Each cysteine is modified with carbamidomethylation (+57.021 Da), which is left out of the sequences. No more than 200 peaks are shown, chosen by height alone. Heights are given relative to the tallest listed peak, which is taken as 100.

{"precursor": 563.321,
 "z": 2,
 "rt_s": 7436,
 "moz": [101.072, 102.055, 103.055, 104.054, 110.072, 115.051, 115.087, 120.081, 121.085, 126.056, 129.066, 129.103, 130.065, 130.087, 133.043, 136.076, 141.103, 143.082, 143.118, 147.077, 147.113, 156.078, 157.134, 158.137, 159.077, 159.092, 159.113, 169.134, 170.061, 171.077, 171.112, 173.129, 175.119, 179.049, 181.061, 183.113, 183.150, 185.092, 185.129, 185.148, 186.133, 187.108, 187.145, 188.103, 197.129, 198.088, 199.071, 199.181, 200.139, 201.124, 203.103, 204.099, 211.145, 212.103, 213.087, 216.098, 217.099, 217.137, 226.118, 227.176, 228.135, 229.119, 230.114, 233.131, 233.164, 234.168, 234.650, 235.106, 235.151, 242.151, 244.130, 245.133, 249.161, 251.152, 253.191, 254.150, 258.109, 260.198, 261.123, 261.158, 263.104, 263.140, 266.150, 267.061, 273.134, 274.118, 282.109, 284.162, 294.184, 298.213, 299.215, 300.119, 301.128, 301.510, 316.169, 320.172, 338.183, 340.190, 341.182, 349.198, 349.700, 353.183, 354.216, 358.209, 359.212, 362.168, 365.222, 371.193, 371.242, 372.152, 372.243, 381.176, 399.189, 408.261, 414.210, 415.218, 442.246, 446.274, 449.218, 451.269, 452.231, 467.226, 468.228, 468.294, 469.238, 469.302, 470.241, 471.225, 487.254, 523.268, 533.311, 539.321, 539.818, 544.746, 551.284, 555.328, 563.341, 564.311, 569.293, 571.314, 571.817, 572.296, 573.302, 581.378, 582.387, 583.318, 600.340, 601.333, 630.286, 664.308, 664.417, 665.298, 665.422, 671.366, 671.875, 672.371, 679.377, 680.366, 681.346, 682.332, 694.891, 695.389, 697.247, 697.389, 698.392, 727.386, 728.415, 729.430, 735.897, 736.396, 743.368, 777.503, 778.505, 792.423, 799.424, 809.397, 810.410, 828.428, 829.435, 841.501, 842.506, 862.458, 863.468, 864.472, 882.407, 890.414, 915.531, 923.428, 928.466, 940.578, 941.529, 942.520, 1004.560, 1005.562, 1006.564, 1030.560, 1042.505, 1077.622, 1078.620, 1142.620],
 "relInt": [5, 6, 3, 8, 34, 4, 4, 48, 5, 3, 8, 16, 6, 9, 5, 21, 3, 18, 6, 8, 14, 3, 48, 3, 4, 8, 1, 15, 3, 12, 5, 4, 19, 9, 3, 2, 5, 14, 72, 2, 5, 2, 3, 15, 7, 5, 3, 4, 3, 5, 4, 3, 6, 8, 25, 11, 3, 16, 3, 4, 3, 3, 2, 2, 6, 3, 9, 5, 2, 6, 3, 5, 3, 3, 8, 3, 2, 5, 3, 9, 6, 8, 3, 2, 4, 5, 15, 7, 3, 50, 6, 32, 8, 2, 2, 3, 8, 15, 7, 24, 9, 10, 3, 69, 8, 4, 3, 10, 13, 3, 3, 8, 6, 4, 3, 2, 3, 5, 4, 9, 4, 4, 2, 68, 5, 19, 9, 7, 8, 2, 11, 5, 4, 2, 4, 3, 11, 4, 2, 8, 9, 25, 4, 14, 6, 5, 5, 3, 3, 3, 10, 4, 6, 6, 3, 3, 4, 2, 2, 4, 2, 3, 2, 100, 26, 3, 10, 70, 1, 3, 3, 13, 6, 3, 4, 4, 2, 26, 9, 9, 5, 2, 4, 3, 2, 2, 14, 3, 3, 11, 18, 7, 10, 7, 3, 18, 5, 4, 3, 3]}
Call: ALLMPLEPNK
ID confidence: 99%
Not ruled out: -
Mods: none; Calculated mass: 1124.6264 Da; Bond coverage: 8 of 9; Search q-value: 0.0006; Source protein: WIZ zinc finger (WIZ, A0A8V0XKD4); Position in protein: 78-87; Neutral mass: 1124.627 Da; Stretches of unproven order: A1-L2
Fragment assignments: 102.055 -> E immonium, 104.054 -> M immonium, 129.103 -> y1-H2O, 130.087 -> y1-NH3, 147.113 -> y1, 157.134 -> a2, 158.137 -> a2 isotope, 185.129 -> b2, 186.133 -> b2 isotope, 244.130 -> y2-NH3, 261.158 -> y2, 298.213 -> b3, 299.215 -> b3 isotope, 340.190 -> y6-H2O++, 341.182 -> y3-NH3, 349.198 -> y6++, 349.700 -> y6++ isotope, 358.209 -> y3, 359.212 -> y3 isotope, 469.238 -> y4-H2O, 471.225 -> int(MPLE), 487.254 -> y4, 551.284 -> int(PLEPN), 600.340 -> y5, 679.377 -> y6-H2O, 680.366 -> y6-NH3, 697.389 -> y6, 698.392 -> y6 isotope, 828.428 -> y7, 829.435 -> y7 isotope
Further peaks fit a co-eluting peptide: NTESIHYLM(ox)LPPVR [z=3] - 175.119 -> y1, 216.098 -> b2, 371.242 -> y3, 468.294 -> y4, 581.378 -> y5, 728.415 -> y6, 841.501 -> y7, 1004.560 -> y8

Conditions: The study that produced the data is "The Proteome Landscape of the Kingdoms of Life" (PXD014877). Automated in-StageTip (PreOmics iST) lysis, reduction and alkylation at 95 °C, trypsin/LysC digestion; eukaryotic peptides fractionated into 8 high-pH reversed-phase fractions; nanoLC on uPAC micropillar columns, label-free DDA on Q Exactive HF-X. The sample: organism: Gallus gallus; fraction: high-pH fraction 7. Protease for the digest: trypsin. Fragmentation mode: HCD.